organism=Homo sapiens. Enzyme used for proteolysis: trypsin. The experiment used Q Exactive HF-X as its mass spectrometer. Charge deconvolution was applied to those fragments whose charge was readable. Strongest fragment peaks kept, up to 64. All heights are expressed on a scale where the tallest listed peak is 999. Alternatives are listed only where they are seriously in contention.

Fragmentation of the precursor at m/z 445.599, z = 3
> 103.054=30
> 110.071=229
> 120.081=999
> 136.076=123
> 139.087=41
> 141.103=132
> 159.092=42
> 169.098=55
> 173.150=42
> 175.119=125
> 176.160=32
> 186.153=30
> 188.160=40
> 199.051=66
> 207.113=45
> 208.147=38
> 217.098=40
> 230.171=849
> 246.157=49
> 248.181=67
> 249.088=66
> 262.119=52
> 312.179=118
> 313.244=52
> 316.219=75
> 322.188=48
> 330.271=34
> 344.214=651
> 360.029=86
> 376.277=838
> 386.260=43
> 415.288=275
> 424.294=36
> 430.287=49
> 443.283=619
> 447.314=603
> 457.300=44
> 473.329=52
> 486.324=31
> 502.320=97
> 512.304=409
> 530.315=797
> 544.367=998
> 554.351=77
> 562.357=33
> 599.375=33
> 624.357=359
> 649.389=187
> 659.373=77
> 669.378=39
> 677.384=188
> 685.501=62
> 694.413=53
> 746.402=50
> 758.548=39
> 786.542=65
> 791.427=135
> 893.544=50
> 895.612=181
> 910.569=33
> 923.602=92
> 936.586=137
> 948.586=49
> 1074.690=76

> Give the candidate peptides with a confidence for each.
* (+229.16)-NVSFNPAK(+229.16), probability 0.99

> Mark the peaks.
376.277 -> y1, 447.314 -> y2, 544.367 -> y3, 344.214 -> b1, 443.283 -> b2, 530.315 -> b3, 677.384 -> b4, 791.427 -> b5, 430.287 -> y2-NH3, 512.304 -> b3-H2O, 659.373 -> b4-H2O, 316.219 -> a1, 415.288 -> a2, 502.320 -> a3, 649.389 -> a4, 141.103 -> int. PA-CO, 169.098 -> int. PA, 262.119 -> int. FN, 120.081 -> immonium F, 230.171 -> whole tag

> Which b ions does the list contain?
b1, b2, b3, b4 and b5.

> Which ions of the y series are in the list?
y1, y2 and y3.

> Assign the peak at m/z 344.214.
m/z 344.214 = b1; the first residue (N), charge 1+.